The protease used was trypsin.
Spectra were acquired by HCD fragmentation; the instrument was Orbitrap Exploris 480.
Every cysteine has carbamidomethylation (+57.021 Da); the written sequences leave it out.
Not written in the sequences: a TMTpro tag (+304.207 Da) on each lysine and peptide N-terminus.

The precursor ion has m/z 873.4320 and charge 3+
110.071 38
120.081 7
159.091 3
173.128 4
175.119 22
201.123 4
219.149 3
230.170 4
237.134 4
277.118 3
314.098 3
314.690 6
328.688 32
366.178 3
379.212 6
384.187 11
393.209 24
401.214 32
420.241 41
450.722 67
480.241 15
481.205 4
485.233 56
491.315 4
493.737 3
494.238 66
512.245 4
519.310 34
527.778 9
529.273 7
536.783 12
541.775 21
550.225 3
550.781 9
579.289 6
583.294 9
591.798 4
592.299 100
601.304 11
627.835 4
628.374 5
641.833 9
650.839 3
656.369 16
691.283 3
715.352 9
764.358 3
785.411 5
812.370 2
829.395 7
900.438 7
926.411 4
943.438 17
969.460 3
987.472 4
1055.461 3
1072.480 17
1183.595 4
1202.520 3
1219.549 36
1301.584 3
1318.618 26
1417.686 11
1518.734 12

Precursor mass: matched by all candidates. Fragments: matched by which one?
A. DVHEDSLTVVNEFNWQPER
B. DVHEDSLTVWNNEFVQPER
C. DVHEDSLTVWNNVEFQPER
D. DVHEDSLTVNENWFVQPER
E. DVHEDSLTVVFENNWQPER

The answer is DVHEDSLTVVFENNWQPER, option E. Count of matched b and y ions: 22 for A, 19 for B, 19 for C, 20 for D and 24 for E.

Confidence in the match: 99%
What each peak is:
| m/z | ion |
|---|---|
| 175.119 | y1 |
| 401.214 | y3 |
| 529.273 | y4 |
| 715.352 | y5 |
| 829.395 | y6 |
| 943.438 | y7 |
| 1072.480 | y8 |
| 1219.549 | y9 |
| 1318.618 | y10 |
| 1417.686 | y11 |
| 1518.734 | y12 |
| 420.241 | b1 |
| 519.310 | b2 |
| 656.369 | b3 |
| 328.688 | b3²⁺ |
| 785.411 | b4 |
| 393.209 | b4²⁺ |
| 900.438 | b5 |
| 450.722 | b5²⁺ |
| 987.472 | b6 |
| 494.238 | b6²⁺ |
| 550.781 | b7²⁺ |
| 601.304 | b8²⁺ |
| 650.839 | b9²⁺ |
| 384.187 | y3-NH3 |
| 512.245 | y4-NH3 |
| 812.370 | y6-NH3 |
| 926.411 | y7-NH3 |
| 1055.461 | y8-NH3 |
| 1202.520 | y9-NH3 |
| 1301.584 | y10-NH3 |
| 969.460 | b6-H2O |
| 485.233 | b6-H2O²⁺ |
| 541.775 | b7-H2O²⁺ |
| 1183.595 | b8-H2O |
| 592.299 | b8-H2O²⁺ |
| 641.833 | b9-H2O²⁺ |
| 491.315 | a2 |
| 628.374 | a3 |
| 173.128 | SL-CO internal |
| 201.123 | SL internal |
| 237.134 | VH internal |
| 277.118 | FE internal |
| 366.178 | VHE internal |
| 481.205 | VHED internal |
| 110.071 | immonium H |
| 120.081 | immonium F |
| 159.091 | immonium W |